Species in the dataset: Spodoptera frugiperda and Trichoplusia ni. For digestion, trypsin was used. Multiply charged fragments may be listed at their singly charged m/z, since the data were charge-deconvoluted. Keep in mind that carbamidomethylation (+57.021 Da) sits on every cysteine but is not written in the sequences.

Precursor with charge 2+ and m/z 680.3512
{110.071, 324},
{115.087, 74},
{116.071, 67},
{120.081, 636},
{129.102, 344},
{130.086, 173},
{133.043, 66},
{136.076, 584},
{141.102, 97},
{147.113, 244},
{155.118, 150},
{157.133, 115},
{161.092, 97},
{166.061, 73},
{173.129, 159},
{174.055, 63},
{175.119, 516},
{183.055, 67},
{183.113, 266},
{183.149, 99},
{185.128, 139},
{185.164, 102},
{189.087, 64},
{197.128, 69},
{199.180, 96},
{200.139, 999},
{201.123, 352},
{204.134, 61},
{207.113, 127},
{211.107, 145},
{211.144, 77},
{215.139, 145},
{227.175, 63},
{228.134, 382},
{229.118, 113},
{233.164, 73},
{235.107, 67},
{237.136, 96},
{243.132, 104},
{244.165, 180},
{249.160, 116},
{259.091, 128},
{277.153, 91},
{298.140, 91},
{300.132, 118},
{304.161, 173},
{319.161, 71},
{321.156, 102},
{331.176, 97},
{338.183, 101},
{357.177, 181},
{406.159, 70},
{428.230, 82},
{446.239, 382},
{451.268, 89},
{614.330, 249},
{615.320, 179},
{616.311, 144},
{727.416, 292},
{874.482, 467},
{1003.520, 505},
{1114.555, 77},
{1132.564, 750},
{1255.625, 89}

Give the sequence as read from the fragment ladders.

The precursor at m/z 680.3512, charge 2+, has a neutral mass of 1358.688 Da.

y series, read from the C-terminus, beginning at water plus a proton (19.018):
y1 175.119: +156.101 = R
y2 338.183: +163.064 = Y
y3 451.268: +113.085 = L/I
y4 614.330: +163.062 = Y
y5 727.416: +113.086 = L/I
y6 874.482: +147.066 = F
y7 1003.520: +129.038 = E
y8 1132.564: +129.044 = E
The last y ion falls 227.13 short of MH+, which corresponds to possibly A + R, or L/I + N, or Q + V

b ions in order from the N-terminus, measured from a proton (1.007):
b2 228.134: +227.127 = possibly A + R, or L/I + N, or Q + V
b3 357.177: +129.043 = E

Partial sequence: {227.127}EEFLYLYR. L = Leu or Ile.

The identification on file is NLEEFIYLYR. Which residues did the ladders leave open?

NL weighs 227.127, for the gap of 227.127.
Total: 1358.687 Da calculated, 1358.688 Da from the precursor.

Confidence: 0.99
Matched peaks: {"175.119": "y1", "338.183": "y2", "451.268": "y3", "614.330": "y4", "727.416": "y5", "874.482": "y6", "1003.520": "y7", "1132.564": "y8", "228.134": "b2", "357.177": "b3", "321.156": "y2-NH3", "1114.555": "y8-H2O", "211.107": "b2-NH3", "200.139": "a2", "215.139": "internal LE-CO", "243.132": "internal LE", "249.160": "internal IY-CO", "259.091": "internal EE", "277.153": "internal IY", "406.159": "internal EEF", "120.081": "immonium F", "136.076": "immonium Y"}